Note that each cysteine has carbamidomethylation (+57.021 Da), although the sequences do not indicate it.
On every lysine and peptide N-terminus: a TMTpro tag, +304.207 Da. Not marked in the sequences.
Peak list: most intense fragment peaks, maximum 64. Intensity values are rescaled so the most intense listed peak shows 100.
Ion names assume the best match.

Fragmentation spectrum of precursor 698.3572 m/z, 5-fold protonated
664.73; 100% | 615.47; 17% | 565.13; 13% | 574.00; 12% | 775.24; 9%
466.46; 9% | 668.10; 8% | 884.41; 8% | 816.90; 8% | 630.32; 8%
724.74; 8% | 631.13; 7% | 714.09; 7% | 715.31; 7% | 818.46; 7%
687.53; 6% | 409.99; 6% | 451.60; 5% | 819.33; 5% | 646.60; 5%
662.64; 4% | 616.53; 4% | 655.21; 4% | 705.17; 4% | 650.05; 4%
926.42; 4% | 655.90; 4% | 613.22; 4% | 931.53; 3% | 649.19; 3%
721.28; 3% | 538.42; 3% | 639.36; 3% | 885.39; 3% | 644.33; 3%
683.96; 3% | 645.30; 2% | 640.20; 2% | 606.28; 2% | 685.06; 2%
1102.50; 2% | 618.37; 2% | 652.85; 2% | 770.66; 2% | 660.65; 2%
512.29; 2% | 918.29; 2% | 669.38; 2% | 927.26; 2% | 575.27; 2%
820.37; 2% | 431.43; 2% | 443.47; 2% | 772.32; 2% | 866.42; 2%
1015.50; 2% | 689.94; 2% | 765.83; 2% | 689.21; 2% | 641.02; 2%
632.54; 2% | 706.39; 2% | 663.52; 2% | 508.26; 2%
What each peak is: 466.46 b6 2+ | 538.42 y2 | 574.00 b8 2+ | 606.28 a3 | 615.47 y9-H3PO4 2+ | 664.73 y9 2+ or y10-H3PO4 2+ | 668.10 b10 2+ | 775.24 b12 2+ | 818.46 b5 | 931.53 b6
Sequences that fit:
  EAEALLQSMGLTTDSPIVPPPM[+15.9949]S[+79.9663]PSSK (moderate, 75%)
  EAEALLQSMGLTTDSPIVPPPM[+15.9949]SPSS[+79.9663]K (very weak, 5%)
  EAEALLQSMGLTTDSPIVPPPM[+15.9949]SPS[+79.9663]SK (very weak, 5%)
These differ only in where the modification sits.
Source protein: Cytoplasmic dynein 1 intermediate chain 2 (Dync1i2, O88487)
Position in protein: 59-85
Measured neutral mass: 3486.750 Da

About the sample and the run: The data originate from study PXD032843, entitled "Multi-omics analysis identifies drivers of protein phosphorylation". The origin of the sample is Mus musculus. Protein digestion was performed with trypsin. Fragmentation was done with CID. Expect fragment mass errors of up to 0.5 m/z.